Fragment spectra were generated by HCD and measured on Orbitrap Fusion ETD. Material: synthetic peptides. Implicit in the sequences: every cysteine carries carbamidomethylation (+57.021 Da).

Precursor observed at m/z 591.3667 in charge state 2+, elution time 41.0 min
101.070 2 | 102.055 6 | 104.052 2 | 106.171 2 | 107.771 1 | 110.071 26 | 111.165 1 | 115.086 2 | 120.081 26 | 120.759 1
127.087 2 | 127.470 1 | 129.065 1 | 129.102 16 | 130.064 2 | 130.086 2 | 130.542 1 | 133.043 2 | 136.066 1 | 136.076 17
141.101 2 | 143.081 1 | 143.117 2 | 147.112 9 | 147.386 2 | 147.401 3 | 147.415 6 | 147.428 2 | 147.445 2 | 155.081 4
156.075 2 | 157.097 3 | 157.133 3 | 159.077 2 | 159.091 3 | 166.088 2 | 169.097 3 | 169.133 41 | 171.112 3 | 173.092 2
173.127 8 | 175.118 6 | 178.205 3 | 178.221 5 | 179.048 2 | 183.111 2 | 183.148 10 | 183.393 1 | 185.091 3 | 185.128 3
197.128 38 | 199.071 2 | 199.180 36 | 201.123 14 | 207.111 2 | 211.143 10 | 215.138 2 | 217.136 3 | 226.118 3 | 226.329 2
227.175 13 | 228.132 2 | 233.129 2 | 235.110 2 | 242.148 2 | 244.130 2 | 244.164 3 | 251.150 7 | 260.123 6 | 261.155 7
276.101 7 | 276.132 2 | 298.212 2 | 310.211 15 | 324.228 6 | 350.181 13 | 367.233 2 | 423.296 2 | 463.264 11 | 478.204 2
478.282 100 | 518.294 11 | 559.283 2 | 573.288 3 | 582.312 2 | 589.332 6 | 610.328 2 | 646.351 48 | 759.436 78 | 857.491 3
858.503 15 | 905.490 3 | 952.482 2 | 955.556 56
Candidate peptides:
- LLPVLGAGSLNK - 99%
PTMs: none
Molecular formula: C54H96N14O15
Monoisotopic mass: 1180.7180 Da
Mass error: +0.8 ppm
Explained intensity: 70%
Backbone bonds with an ion: 8 of 11
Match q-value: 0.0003
Peptide ends: one end was not made by the enzyme
Order not fixed by the main ion series: G8-L10
Annotation: 147.112: y1+, 261.155: y2+, 518.294: y5+, 589.332: y6+, 646.351: y7+, 759.436: y8+, 858.503: y9+, 955.556: y10+, 478.282: y10++, 227.175: b2+, 324.228: b3+, 423.296: b4+, 129.102: y1-H2O+, 130.086: y1-NH3+, 244.130: y2-NH3+, 199.180: a2+, 101.070: int GA-CO, 129.065: int GA, 143.117: int LG-CO, 169.133: int PV-CO, 171.112: int LG, 173.127: int SL-CO, 183.111: int SL-H2O, 183.148: int LP-CO, 197.128: int PV, 201.123: int SL, 211.143: int LP, 228.132: int LN, 242.148: int LGA, 310.211: int LPV, 367.233: int PVLG